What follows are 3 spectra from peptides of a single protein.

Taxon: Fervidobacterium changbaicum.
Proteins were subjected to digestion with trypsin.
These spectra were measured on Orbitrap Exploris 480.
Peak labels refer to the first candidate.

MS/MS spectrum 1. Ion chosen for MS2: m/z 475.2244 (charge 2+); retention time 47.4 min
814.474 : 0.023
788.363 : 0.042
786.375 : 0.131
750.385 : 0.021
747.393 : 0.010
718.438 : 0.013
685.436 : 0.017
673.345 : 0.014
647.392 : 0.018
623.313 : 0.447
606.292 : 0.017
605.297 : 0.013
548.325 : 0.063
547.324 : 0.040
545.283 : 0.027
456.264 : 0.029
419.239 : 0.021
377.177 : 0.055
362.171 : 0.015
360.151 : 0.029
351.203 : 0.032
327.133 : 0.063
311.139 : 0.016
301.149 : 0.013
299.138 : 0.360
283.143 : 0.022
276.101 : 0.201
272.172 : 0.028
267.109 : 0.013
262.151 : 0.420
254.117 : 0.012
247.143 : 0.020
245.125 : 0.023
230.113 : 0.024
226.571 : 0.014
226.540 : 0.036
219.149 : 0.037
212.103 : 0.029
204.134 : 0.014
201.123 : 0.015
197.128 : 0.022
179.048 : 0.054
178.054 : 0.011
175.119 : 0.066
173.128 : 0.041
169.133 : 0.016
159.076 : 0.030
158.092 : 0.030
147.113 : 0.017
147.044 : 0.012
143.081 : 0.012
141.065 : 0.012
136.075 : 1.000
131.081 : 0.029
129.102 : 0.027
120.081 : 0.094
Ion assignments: 136.075 = Y immonium; 623.313 = y5; 262.151 = y2; 299.138 = a2; 786.375 = y6; 120.081 = F immonium; 175.119 = y1; 327.133 = b2; 377.177 = y3; 219.149 = internal-FV-CO; 158.092 = y1-NH3; 360.151 = y3-NH3; 230.113 = y4-NH3++; 245.125 = y2-NH3; 283.143 = internal-YF-CO; 247.143 = internal-FV; 606.292 = y5-NH3; 311.139 = internal-YF; 362.171 = internal-FVD; 605.297 = y5-H2O
Proposed peptides: {"YYFVDSR": 0.98}

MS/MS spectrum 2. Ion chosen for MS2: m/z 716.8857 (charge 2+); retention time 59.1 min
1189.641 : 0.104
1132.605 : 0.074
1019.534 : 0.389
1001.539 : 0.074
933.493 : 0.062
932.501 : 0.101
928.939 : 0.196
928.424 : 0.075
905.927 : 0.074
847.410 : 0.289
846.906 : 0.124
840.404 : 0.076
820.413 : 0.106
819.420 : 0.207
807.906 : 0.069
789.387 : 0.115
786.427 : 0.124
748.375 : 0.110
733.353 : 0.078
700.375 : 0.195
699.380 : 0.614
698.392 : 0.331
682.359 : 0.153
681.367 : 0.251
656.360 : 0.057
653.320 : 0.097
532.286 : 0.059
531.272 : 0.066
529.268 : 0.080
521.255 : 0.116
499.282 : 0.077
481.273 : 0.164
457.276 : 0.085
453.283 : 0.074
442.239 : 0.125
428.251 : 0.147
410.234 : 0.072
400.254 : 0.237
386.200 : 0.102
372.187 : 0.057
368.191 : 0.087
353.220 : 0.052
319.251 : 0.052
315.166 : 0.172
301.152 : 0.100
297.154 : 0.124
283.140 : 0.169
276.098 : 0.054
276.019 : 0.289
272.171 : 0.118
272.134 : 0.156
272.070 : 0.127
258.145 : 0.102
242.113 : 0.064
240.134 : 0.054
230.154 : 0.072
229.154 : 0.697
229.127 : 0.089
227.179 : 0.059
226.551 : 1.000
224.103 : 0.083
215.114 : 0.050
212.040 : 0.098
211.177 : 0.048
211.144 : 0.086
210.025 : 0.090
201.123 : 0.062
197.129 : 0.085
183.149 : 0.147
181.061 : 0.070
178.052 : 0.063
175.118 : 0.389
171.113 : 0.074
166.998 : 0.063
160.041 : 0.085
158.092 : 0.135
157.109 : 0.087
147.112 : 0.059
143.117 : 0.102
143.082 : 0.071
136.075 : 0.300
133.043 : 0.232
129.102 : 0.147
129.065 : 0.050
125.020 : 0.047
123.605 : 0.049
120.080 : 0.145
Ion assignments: 1019.534 = y10; 681.367 = y14++; 819.420 = y8; 283.140 = b4-H2O; 129.102 = y1-H2O; 521.255 = y5; 748.375 = y7; 1189.641 = y12; 932.501 = y9; 301.152 = b4; 1132.605 = y11; 143.082 = b2; 147.112 = y1
Proposed peptides: {"AATGISLANISEGTK": 0.99}

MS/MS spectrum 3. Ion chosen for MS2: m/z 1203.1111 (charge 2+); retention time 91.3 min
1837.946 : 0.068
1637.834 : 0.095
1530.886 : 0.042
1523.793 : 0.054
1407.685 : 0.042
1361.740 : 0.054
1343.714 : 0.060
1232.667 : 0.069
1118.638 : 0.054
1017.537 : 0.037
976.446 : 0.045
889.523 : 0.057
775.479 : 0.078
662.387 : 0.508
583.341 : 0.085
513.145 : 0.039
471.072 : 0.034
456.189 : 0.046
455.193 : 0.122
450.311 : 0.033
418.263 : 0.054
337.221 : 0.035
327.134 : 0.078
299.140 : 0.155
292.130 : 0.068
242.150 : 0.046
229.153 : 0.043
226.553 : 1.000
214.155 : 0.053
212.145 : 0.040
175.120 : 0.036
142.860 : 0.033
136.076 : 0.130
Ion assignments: 662.387 = y6; 299.140 = a2; 136.076 = Y immonium; 455.193 = b3; 1637.834 = y14; 775.479 = y7; 327.134 = b2; 1232.667 = y11; 1837.946 = y16; 292.130 = internal-YQ; 1343.714 = y12-NH3; 889.523 = y8; 1118.638 = y10; 418.263 = y4; 1523.793 = y13; 214.155 = internal-QL-CO; 242.150 = internal-QL
Proposed peptides: {"YYQLSLNYQNTQNLPFGTLK": 0.99}

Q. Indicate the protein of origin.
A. DUF5666 domain-containing protein (CBS1_07550, A0ABX5QT40).

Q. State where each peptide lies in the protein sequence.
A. YYFVDSR (84-90), YYQLSLNYQNTQNLPFGTLK (190-209), AATGISLANISEGTK (505-519).

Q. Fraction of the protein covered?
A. 42 of 546 amino acid residues (8%).